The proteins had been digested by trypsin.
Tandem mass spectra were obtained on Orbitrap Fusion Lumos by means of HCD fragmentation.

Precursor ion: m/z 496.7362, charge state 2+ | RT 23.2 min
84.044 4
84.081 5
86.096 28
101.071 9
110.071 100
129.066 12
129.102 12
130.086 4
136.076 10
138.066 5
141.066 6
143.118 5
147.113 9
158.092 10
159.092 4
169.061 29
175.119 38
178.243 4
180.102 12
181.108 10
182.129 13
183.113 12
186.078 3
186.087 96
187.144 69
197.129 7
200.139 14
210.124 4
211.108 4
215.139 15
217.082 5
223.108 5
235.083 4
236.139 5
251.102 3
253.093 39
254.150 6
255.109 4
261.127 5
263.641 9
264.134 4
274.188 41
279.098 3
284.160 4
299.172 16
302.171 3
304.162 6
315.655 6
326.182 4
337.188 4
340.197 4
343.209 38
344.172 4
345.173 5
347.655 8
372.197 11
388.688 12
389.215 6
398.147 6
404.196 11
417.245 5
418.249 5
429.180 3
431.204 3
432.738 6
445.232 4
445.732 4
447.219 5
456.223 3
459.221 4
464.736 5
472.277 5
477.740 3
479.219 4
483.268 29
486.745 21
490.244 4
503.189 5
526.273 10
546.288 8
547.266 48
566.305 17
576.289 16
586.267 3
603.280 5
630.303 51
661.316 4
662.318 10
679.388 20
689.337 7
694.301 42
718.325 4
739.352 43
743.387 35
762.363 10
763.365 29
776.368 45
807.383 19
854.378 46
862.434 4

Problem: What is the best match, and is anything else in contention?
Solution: GQIM[+15.9949]GM[+15.9949]PAR
Probability correct: 0.99

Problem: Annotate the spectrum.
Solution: 175.119 (y1 +R), 343.209 (y3 +PA), 490.244 (y4 +M[+15.9949]), 547.266 (y5 +G), 694.301 (y6 +M[+15.9949]), 347.655 (y6^2), 807.383 (y7 +I), 404.196 (y7^2), 186.087 (b2 +GQ), 299.172 (b3 +I), 326.182 (y3-NH3), 483.268 (y5-CH4SO), 630.303 (y6-CH4SO), 315.655 (y6-CH4SO^2), 743.387 (y7-CH4SO), 372.197 (y7-CH4SO^2), 169.061 (b2-NH3), 429.180 (b4-NH3), 586.267 (b6-CH4SO), 158.092 (a2), 464.736 (precursor-CH4SO^2), 84.044 (immonium Q-NH3), 86.096 (immonium L/I), 101.071 (immonium Q)
Looks chimeric with: TLSYHDVR, 2+, precursor 495.75. Ions: 215.139 (b2), 274.188 (y2), 302.171 (b3), 389.215 (y3), 526.273 (y4), 689.337 (y5), 776.368 (y6)